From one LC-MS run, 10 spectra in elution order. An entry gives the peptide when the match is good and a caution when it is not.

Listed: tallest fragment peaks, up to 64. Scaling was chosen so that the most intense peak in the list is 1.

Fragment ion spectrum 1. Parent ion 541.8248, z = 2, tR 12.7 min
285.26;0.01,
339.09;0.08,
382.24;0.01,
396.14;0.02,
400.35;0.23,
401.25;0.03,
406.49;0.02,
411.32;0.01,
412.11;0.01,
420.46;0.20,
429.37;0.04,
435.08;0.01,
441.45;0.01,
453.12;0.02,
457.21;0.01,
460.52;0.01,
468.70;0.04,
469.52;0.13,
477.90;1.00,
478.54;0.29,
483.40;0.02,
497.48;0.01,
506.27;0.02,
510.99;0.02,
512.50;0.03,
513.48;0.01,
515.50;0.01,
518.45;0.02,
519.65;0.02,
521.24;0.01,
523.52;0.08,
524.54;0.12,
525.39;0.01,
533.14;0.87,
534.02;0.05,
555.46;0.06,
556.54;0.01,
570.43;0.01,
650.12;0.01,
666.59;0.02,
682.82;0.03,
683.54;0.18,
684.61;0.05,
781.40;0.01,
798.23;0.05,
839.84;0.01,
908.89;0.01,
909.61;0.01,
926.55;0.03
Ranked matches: no peptide assigned

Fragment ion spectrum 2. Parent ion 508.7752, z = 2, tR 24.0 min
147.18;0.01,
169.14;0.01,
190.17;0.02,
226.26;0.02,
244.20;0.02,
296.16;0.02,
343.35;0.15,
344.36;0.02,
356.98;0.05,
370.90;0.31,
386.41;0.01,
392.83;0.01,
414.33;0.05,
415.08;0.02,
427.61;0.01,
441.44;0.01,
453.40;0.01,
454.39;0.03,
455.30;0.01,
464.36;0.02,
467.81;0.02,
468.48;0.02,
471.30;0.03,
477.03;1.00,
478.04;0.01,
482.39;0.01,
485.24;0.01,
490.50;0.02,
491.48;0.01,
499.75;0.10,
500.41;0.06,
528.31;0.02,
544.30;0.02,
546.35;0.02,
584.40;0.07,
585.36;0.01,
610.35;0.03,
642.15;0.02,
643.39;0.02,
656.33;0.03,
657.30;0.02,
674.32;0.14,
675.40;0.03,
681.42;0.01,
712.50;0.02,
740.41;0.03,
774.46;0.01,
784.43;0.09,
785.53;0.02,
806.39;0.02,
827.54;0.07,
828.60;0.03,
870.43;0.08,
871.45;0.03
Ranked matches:
- [Acetyl]-M[Oxidation]DKLQPVK, 0.99
Calculated mass: 1015.5372 Da; Backbone bonds with an ion: 6 of 7; Stretches of unproven order: P6-V7
Peaks accounted for: 190.17: b1, 343.35: y3, 356.98: y6(2+), 414.33: y7(2+), 471.30: y4, 499.75: p-18(2+), 528.31: b4-18, 584.40: y5, 585.36: y5 iso1, 656.33: b5-18, 674.32: b5, 675.40: b5 iso1, 827.54: y7, 828.60: y7 iso1, 870.43: b7, 871.45: b7 iso1

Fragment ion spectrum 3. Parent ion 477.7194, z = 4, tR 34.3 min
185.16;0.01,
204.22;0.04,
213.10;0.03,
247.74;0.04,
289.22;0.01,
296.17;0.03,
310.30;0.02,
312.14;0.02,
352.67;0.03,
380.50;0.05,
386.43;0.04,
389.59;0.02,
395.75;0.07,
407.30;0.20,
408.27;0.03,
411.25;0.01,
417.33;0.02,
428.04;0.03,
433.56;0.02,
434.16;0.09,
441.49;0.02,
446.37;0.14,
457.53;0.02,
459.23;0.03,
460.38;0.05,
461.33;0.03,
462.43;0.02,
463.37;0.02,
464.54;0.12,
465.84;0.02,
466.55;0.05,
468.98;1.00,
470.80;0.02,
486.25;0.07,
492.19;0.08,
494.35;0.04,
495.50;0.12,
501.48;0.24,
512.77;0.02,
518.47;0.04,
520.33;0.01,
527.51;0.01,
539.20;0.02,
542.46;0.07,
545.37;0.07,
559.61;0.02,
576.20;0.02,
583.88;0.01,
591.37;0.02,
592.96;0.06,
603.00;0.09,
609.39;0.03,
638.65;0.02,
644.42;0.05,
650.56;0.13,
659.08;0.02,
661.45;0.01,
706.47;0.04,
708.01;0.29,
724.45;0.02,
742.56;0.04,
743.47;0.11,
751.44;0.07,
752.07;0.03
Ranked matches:
- FQEHHLQYTDDSPYK, 0.99
Calculated mass: 1906.8486 Da; Backbone bonds with an ion: 4 of 14; Stretches of unproven order: F1-T9, P13-K15
Peaks accounted for: 407.30: y3, 408.27: y3 iso1, 434.16: b10(3+), 494.35: y4, 501.48: b12(3+), 591.37: y5-18, 592.96: b9(2+), 609.39: y5, 650.56: b10(2+), 708.01: b11(2+), 724.45: y6, 751.44: b12(2+)

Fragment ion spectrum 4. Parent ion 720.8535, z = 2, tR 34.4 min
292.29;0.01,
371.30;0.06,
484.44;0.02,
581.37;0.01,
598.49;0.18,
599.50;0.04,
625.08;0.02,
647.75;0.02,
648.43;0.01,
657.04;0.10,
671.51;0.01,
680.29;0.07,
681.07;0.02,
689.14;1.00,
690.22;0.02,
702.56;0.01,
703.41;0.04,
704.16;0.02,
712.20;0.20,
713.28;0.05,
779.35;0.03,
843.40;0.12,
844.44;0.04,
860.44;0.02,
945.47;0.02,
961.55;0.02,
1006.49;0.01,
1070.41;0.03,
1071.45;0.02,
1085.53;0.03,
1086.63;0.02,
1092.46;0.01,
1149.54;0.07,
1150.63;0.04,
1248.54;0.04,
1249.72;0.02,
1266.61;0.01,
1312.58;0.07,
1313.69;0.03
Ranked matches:
- KYGM[Oxidation]TMDNLPVR, 0.55
- KYGMTM[Oxidation]DNLPVR, 0.40
Peaks accounted for under the best match: 371.30: y3, 598.49: y5, 599.50: y5 iso1, 657.04: y11(2+), 712.20: p-18(2+), 843.40: b7, 945.47: y8, 1070.41: b9, 1071.45: b9 iso1, 1248.54: b11-18, 1249.72: b11-18 iso1, 1266.61: b11, 1312.58: y11, 1313.69: y11 iso1

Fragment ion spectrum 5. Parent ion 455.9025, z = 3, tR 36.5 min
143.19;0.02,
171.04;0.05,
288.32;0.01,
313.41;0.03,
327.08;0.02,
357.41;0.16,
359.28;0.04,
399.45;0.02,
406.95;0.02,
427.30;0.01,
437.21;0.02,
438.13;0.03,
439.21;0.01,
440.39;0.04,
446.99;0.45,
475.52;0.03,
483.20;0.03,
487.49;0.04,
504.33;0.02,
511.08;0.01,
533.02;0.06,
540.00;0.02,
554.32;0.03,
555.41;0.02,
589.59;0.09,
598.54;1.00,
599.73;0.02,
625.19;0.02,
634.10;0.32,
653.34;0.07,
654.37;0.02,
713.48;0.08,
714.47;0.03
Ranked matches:
- VAMDHVPEQALR, 0.99
Calculated mass: 1364.6871 Da; Backbone bonds with an ion: 8 of 11; Stretches of unproven order: P7-E8, A10-R12
Peaks accounted for: 143.19: a2, 171.04: b2, 357.41: y6(2+), 359.28: y3, 406.95: y7(2+), 440.39: b8(2+), 475.52: y8(2+), 487.49: y4, 504.33: b9(2+), 533.02: y9(2+), 554.32: b5, 589.59: y10-18(2+), 598.54: y10(2+), 634.10: y11(2+), 653.34: b6, 654.37: b6 iso1, 713.48: y6, 714.47: y6 iso1

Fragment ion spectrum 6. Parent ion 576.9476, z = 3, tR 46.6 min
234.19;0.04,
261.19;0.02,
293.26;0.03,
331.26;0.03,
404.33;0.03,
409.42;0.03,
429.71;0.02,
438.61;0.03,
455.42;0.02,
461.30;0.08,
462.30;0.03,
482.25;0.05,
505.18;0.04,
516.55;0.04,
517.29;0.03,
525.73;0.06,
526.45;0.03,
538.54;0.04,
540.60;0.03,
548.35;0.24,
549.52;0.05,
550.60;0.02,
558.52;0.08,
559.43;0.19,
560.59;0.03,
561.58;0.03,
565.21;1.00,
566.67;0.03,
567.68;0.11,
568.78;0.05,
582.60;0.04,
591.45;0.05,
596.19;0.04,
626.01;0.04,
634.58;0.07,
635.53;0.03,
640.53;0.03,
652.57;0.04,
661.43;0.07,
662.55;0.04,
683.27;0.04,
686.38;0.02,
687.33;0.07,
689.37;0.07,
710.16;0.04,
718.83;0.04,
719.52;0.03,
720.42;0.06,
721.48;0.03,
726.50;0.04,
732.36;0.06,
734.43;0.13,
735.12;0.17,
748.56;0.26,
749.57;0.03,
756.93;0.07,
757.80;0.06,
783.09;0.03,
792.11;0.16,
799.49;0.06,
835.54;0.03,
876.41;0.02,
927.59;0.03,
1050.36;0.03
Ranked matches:
- YELGQESSSSLSNLSK, 0.99
Calculated mass: 1727.8214 Da; Backbone bonds with an ion: 8 of 15; Stretches of unproven order: Y1-E2, L3-E6, N13-L14
Peaks accounted for: 234.19: y2, 293.26: b2, 461.30: y4, 462.30: y4 iso1, 548.35: y5, 549.52: y5 iso1, 661.43: y6, 720.42: b6, 721.48: b6 iso1, 748.56: y7 or b14(2+), 792.11: b15(2+), 835.54: y8, 876.41: b8-18

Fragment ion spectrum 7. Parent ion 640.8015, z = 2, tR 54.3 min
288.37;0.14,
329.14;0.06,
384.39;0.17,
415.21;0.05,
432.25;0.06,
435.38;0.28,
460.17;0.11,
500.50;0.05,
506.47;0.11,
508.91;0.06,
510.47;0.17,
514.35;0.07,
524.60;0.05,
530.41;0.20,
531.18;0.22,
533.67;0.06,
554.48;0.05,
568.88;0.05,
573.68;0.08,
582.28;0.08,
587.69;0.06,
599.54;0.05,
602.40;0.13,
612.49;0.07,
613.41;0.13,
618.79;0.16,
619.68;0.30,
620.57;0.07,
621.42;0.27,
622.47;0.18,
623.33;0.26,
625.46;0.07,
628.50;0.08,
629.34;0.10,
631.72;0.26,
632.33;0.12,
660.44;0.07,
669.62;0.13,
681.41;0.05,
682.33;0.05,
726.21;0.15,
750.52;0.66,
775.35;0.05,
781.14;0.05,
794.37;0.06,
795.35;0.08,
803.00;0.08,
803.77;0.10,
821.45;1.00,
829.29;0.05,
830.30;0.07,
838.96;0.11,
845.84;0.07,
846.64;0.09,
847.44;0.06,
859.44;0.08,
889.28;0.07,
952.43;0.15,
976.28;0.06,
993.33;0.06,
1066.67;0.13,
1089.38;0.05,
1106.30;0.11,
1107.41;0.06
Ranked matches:
- VDNMAEDAFLR, 0.99
Calculated mass: 1279.5867 Da; Backbone bonds with an ion: 8 of 10; Stretches of unproven order: V1-D2, L10-R11
Peaks accounted for: 288.37: y2, 329.14: b3, 432.25: a4, 435.38: y3, 460.17: b4, 506.47: y4, 514.35: b5-17, 531.18: b5, 621.42: y5, 631.72: p-18(2+), 660.44: b6, 750.52: y6, 775.35: b7, 821.45: y7, 829.29: b8-17, 846.64: b8, 952.43: y8, 993.33: b9, 1066.67: y9

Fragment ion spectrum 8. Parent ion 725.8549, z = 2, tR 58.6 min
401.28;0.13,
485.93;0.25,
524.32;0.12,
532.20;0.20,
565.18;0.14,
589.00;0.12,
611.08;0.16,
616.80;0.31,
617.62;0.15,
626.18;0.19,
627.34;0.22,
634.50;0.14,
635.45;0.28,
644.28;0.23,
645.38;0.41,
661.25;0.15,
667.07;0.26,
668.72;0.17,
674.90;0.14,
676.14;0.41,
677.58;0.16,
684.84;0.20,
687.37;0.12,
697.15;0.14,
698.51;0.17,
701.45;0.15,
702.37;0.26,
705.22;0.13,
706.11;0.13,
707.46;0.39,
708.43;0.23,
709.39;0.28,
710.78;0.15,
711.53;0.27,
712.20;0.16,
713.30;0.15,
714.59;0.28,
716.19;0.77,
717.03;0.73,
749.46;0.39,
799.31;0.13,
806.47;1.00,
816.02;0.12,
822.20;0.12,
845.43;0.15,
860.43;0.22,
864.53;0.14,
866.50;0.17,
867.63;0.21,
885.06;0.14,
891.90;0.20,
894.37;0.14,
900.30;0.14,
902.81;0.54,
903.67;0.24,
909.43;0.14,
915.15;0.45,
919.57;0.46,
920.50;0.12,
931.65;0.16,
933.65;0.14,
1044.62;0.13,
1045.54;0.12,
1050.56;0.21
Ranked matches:
- IDATMIGNPTDFR, 0.90
Calculated mass: 1449.6922 Da; Backbone bonds with an ion: 5 of 12; Stretches of unproven order: I1-T4, P9-R13
Peaks accounted for: 401.28: b4, 532.20: b5, 635.45: y5, 645.38: b6, 702.37: b7, 749.46: y6, 806.47: y7, 919.57: y8, 920.50: y8 iso1, 1050.56: y9

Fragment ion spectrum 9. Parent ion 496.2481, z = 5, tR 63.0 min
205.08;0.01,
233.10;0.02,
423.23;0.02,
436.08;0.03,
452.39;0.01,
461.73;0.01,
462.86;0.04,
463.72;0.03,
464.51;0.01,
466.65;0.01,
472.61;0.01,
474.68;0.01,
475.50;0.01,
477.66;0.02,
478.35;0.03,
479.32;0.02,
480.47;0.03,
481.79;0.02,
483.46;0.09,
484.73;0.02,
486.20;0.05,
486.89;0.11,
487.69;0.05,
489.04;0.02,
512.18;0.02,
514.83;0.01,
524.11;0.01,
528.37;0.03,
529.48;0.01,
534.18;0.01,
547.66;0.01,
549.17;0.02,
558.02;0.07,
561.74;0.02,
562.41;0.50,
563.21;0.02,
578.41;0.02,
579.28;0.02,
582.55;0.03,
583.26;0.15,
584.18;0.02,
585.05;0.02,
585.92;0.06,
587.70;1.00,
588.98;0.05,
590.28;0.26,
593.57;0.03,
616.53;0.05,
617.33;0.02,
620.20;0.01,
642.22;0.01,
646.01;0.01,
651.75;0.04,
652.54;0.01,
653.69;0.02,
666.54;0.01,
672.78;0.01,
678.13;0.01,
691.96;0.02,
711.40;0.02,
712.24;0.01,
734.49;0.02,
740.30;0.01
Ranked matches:
- MTIREPSELDHLMKEEDYLK, 0.90
Calculated mass: 2476.1978 Da; Backbone bonds with an ion: 2 of 19; Stretches of unproven order: M1-L12, K14-K20
Peaks accounted for: 462.86: y7(2+), 528.37: y8(2+)

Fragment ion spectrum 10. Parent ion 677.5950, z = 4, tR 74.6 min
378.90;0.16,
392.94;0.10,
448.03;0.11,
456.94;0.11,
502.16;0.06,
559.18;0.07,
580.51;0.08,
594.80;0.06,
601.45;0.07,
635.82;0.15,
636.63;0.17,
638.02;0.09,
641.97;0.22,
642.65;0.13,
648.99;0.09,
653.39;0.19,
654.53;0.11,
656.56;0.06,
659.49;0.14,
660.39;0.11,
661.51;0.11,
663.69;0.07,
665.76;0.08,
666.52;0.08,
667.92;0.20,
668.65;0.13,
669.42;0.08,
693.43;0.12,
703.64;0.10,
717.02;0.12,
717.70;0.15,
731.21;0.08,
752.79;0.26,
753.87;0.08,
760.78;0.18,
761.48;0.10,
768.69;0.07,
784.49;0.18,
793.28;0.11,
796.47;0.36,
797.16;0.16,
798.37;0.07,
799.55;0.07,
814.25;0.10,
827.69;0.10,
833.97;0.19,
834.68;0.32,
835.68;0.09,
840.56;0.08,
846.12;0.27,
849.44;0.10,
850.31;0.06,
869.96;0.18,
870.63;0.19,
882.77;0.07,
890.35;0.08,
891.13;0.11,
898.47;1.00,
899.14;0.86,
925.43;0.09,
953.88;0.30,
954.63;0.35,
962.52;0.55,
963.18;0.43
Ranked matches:
- ATKEQILQGFADMGIEVDDEIKEK, 0.90
Calculated mass: 2706.3422 Da; Backbone bonds with an ion: 8 of 23; Stretches of unproven order: A1-L7, G14-D18, D19-K24
Peaks accounted for: 392.94: b7(2+), 456.94: b8(2+), 580.51: y15(3+), 638.02: y11(2+), 653.39: b6-18, 703.64: y12(2+), 717.70: b13(2+) or y19(3+), 760.78: y13(2+), 761.48: y6, 784.49: b7, 796.47: y14(2+), 869.96: y15(2+), 898.47: y16(2+), 962.52: y17(2+)

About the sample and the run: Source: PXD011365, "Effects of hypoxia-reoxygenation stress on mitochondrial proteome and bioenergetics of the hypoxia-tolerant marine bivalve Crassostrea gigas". Species: Magallana gigas. Sample details: material: gill mitochondria. Proteins were cut into peptides with trypsin. Fragmentation was done with CID. Fragments were measured at unit resolution, so match them within 0.5 m/z.